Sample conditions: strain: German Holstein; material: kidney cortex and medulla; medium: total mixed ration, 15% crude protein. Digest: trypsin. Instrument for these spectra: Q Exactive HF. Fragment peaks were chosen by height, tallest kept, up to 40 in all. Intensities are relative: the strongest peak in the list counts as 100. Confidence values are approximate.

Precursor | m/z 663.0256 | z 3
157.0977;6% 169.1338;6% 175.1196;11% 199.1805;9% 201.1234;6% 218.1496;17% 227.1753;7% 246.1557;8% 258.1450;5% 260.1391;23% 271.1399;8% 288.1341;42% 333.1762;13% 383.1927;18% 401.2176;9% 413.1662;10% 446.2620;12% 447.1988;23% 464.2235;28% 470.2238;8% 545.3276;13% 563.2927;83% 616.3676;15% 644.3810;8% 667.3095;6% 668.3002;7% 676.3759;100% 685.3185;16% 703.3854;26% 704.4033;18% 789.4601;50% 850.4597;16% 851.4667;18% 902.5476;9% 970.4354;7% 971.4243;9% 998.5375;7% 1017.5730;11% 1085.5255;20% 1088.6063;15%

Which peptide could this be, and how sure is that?
#1 TWITNSPVADLLIVW(diox)AR, 0.90

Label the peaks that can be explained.
175.1196	y(1)
199.1805	int. LL-CO
227.1753	int. LL
246.1557	y(2)
260.1391	a(2)
288.1341	b(2)
383.1927	int. PVAD
401.2176	b(3)
447.1988	y(3)-NH3
464.2235	y(3)
563.2927	y(4)
676.3759	y(5)
789.4601	y(6)
902.5476	y(7)
1017.5730	y(8)
1085.5255	b(10)
1088.6063	y(9)

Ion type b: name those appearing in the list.
b2, b3 and b10.

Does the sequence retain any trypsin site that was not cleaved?
No, none.

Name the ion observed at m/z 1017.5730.
The peak at m/z 1017.5730 is assigned to y(8), which represents the last 8 residues (DLLIVWAR), charge 1+.

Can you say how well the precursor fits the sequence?
The expected m/z is 663.0264, making the error -1.3 ppm.